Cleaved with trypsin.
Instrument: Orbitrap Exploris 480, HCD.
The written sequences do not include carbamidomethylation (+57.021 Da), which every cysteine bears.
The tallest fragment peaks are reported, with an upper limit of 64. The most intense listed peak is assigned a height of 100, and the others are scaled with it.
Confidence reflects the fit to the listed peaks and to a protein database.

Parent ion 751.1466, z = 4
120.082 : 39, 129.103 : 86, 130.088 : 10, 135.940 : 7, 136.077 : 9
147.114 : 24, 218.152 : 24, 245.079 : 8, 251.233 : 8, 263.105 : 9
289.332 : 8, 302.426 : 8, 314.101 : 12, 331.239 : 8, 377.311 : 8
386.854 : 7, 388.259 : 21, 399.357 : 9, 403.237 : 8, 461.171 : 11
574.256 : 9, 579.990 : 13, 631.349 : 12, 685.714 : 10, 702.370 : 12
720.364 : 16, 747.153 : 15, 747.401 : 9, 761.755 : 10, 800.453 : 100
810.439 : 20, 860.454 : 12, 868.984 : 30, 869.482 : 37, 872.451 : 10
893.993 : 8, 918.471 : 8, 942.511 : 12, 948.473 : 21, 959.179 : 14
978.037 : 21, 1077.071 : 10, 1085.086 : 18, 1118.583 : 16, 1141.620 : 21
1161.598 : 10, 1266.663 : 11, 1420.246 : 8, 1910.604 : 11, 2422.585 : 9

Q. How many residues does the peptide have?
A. The peptide has 28 residues.

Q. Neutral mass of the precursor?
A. 3000.557 Da, calculated as (m/z − 1.00728) × 4.

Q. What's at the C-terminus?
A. It is lysine (K).

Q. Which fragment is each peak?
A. 120.082 imm(F), 129.103 y1-H2O, 130.088 y1-NH3, 136.077 imm(Y), 147.114 y1, 218.152 y2, 245.079 int(DE), 263.105 int(FD), 331.239 y3, 388.259 y4, 631.349 y7, 720.364 b6, 800.453 y16²⁺, 860.454 y10, 868.984 y17²⁺, 869.482 y17²⁺ M+1, 942.511 y18²⁺, 948.473 b8, 978.037 y19²⁺, 1085.086 y21²⁺, 1118.583 b10, 1141.620 y22²⁺

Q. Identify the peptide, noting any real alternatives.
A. KFDESILDVAFHPLRPYIASAGADGLAK (prob. 99%)

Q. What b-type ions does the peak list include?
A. b6, b8 and b10.

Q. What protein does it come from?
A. Striatin-3 (LOC113497250, A0A7E5VW16), residues 654 to 681.